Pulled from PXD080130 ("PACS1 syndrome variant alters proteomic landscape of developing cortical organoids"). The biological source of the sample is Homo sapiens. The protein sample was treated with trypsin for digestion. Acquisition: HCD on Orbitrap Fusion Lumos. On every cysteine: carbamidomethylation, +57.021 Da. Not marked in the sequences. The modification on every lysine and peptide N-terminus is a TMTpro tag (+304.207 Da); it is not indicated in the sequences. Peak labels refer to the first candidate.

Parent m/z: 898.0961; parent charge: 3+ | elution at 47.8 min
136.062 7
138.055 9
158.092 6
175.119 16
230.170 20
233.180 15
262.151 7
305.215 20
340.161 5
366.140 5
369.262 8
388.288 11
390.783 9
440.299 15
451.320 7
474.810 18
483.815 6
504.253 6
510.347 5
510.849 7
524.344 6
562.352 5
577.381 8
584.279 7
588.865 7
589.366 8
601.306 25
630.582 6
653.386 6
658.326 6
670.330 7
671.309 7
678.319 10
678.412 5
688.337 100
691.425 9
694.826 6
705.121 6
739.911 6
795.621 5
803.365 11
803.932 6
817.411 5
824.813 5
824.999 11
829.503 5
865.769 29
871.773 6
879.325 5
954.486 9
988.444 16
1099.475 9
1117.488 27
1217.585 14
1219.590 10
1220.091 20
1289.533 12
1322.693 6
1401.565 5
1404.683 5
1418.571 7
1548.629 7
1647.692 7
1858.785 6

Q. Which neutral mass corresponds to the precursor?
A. 2691.266 Da. Working: subtract the proton mass 1.00728 from the m/z, then multiply by 3.

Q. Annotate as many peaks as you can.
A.
  175.119 y1+ +R
  262.151 y2+ +S
  504.253 y5+ +GGQ
  601.306 y6+ +P
  688.337 y7+ +S
  803.365 y8+ +D
  988.444 y10+ +GQ
  1117.488 y11+ +E
  1289.533 y13+ +GD
  1418.571 y14+ +E
  369.262 b1++ +K
  440.299 b3++ +AA
  158.092 y1-NH3+
  584.279 y6-NH3+
  670.330 y7-H2O+
  671.309 y7-NH3+
  1099.475 y11-H2O+
  474.810 b4-H3PO4++
  524.344 b5-H3PO4++
  588.865 b6-H3PO4++
  653.386 b7-H3PO4++
  803.932 b10-H3PO4++
  340.161 int. PGGQ
  305.215 tag ion
  589.366 b6-H3PO4++ isotope

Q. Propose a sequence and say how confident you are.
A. KAAS[Phospho]VEEGDEGQDSPGGQSR
Certainty: 0.99

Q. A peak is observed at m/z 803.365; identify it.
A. Peak at m/z 803.365, assigned y8+: the last 8 residues (DSPGGQSR), charge 1+.

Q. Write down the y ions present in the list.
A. y1, y2, y5, y6, y7, y8, y10, y11, y13 and y14.

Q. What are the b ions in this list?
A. b1 and b3.